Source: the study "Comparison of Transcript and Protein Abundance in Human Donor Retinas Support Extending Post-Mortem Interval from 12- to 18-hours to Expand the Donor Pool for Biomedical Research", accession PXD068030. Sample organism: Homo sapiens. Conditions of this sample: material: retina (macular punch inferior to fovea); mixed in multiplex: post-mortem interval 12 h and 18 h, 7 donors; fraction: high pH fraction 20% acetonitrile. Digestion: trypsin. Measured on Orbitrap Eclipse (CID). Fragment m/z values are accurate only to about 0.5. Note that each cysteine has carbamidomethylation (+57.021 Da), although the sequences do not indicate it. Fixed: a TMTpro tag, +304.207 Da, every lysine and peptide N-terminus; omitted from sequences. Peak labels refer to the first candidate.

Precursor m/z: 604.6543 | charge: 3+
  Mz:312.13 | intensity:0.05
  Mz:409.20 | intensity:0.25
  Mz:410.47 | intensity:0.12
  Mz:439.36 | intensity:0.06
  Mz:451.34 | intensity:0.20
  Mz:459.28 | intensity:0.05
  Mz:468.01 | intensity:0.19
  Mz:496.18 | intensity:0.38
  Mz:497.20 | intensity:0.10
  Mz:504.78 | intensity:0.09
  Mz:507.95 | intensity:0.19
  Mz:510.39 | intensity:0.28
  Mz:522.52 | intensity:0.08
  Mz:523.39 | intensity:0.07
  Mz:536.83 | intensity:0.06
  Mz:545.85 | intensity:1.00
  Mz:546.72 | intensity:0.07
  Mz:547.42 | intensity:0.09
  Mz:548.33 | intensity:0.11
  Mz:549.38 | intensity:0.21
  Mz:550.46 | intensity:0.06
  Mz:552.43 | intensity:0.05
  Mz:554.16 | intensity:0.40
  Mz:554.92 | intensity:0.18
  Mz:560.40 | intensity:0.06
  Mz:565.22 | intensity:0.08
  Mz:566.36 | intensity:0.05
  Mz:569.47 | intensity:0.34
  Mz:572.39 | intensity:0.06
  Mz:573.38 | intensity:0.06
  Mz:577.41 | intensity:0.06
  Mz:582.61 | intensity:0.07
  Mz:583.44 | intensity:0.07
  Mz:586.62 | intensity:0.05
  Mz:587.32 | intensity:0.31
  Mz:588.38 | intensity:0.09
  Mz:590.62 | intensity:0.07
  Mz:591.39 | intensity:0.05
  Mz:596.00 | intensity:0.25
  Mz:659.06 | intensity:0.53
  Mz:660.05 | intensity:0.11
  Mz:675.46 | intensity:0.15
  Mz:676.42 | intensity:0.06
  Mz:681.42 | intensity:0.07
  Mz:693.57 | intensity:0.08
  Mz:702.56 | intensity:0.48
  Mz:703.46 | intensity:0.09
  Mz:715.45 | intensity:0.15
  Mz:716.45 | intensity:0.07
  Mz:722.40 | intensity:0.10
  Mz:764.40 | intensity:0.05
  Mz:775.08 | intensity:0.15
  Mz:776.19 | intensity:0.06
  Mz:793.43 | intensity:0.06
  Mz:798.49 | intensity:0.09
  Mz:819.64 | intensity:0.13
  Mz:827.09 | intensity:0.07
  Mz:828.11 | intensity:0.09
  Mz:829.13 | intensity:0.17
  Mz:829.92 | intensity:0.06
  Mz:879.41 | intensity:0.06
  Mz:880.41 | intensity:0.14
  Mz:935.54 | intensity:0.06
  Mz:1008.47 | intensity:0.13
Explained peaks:
y3 +YAR	409.20
y4 +S	496.18
y6 +LL	722.40
y7 +A	793.43
y10++ +DQE	583.44
b2 +EN	548.33
b6++	510.39
b7++ +A	545.85
b9++ +LL	659.06
b10++ +S	702.56
b12++ +YA	819.64
b10-H2O++	693.57
b11-H2O++	775.08
y4 isotope	497.20
Putative IDs:
#1 ENVDQEALLSYAR | high
Mods: only the fixed ones
Cleavages seen: 7 of 12
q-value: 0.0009
Protein: [F-actin]-monooxygenase MICAL3 (MICAL3, Q7RTP6)
Position in protein: 328-340
Neutral mass: 1810.941 Da
Order not fixed by the main ion series: E1-N2, D4-E6, Y11-A12